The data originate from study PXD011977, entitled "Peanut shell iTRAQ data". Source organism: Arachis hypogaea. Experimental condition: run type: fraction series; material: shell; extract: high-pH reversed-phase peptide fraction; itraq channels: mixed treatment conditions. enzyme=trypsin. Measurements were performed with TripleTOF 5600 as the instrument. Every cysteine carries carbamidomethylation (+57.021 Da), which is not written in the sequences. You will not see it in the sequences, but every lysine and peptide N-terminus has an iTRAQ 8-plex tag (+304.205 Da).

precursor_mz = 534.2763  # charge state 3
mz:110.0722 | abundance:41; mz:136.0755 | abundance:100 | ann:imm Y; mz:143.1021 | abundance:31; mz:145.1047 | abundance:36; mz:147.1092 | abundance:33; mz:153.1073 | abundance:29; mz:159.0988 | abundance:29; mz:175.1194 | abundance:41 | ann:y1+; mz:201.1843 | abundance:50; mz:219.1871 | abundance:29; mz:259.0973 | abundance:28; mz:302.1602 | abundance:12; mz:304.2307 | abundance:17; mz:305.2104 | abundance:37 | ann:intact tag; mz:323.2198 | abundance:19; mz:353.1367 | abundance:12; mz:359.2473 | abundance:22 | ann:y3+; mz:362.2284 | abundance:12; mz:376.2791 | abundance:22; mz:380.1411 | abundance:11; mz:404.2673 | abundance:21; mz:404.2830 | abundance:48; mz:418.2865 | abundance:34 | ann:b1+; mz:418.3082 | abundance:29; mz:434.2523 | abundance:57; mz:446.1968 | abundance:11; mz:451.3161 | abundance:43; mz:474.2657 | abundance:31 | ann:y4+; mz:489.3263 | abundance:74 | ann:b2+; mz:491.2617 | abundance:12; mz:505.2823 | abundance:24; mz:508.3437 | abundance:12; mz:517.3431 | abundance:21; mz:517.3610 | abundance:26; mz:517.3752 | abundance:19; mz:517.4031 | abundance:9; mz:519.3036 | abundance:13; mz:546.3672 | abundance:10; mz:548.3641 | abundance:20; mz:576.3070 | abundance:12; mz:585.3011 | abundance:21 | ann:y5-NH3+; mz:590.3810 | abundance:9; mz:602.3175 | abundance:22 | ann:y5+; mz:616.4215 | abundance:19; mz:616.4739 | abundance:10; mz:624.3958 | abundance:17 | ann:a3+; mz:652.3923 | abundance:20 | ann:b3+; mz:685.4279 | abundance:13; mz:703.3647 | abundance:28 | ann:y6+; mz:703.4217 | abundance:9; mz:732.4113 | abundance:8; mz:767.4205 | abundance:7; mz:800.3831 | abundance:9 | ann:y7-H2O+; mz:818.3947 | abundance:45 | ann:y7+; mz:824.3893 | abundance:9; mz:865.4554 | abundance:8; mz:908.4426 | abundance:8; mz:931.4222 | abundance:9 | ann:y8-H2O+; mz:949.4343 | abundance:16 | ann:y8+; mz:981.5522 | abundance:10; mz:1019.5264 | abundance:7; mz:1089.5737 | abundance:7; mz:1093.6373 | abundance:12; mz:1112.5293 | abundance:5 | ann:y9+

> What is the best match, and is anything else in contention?
IAYMDTQDIAR (very strong)

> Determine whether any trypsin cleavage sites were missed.
Zero missed sites.

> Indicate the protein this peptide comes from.
NmrA-like domain-containing protein (Ahy_A02g005625, A0A445E766), residues 249 to 259.